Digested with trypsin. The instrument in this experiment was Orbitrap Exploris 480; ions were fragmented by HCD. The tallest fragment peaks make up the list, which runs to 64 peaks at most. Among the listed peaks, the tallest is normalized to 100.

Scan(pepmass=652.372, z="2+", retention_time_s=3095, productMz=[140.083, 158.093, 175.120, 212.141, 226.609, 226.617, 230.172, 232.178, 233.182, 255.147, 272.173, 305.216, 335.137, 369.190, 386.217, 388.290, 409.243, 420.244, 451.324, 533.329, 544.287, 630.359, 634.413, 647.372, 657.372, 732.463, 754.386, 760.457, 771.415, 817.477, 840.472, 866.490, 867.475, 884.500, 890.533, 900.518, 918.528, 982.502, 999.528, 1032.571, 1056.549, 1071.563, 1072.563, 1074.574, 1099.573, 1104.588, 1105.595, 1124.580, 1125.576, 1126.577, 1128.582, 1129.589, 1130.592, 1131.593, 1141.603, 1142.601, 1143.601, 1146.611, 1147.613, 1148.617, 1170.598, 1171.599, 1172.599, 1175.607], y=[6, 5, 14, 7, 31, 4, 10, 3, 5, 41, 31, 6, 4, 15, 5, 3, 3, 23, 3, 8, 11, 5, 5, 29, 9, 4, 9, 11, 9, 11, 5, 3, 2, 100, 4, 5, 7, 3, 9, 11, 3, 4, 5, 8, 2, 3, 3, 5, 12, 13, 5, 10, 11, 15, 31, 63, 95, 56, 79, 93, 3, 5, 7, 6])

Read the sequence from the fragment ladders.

Precursor at m/z 652.372 and 2+, hence neutral mass 1302.729 Da.

y series (read from the C-terminus; start 19.018, water plus a proton):
y1 175.120: +156.102 = R
y2 272.173: +97.053 = P
y3 386.217: +114.044 = N
y5 544.287: +158.070 = possibly A + S, or G + T
y6 657.372: +113.085 = L/I
y7 771.415: +114.043 = N
y8 884.500: +113.085 = L/I
From the final y ion to the full peptide (MH+): 419.24 = D with the terminal +304.21

b ladder, read from the N-terminal end, beginning with a proton (1.007):
b1 420.244: +419.237 = D with the terminal +304.21
b2 533.329: +113.085 = L/I
b3 647.372: +114.043 = N
b4 760.457: +113.085 = L/I
b5 817.477: +57.020 = G
b6 918.528: +101.051 = T
b7 1032.571: +114.043 = N
Subtracting water and the last b ion from MH+: 253.16 = possibly P + R

We match the spectrum to [+304.2071]-DLNLGTNPR, calculated mass 1302.722 Da. The ladders do not distinguish L from I.

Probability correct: 99%
What each peak is:
mz,ion
884.50,y8
255.15,y2-NH3
272.17,y2
647.37,b3
420.24,b1
369.19,y3-NH3
175.12,y1
1032.57,b7
817.48,b5
760.46,b4
544.29,y5
754.39,y7-NH3
657.37,y6
771.42,y7
533.33,b2
918.53,b6
305.22,cleaved tag
900.52,b6-H2O
386.22,y3
158.09,y1-NH3
732.46,a4
890.53,a6
866.49,y8-H2O
867.48,y8-NH3